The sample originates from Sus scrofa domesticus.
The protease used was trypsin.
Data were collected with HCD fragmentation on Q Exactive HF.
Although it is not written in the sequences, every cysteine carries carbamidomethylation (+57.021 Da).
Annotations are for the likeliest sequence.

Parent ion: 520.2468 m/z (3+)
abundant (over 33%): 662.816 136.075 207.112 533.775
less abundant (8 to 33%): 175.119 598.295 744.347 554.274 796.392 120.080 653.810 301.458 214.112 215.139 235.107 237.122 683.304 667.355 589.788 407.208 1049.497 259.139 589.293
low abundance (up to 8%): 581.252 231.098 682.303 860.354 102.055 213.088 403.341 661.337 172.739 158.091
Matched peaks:
102.055,imm. E
120.080,imm. F
136.075,imm. Y
158.091,y1-NH3
175.119,y1
207.112,a2
235.107,b2
259.139,y2-NH3
407.208,y3
533.775,y8++
554.274,y4
589.293,y9-H2O++
589.788,y9-NH3++
598.295,y9++
653.810,y10-H2O++
662.816,y10++
667.355,y5
744.347,y11++
796.392,y6
Rank 1: AYEENRELFMTR (near certain, 99%)
Modifications: none
Molecular formula: C67H103N19O22S
Calculated monoisotopic mass: 1557.7246 Da
Precursor mass error: -3.8 ppm
Explained intensity: 82%
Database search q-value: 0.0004
From protein: Alpha-fetoprotein (AFP, Q8MJ76)
Protein positions: 150-161
Measured neutral mass: 1557.719 Da
Order not shown by the fragments: N5-R6, M10-T11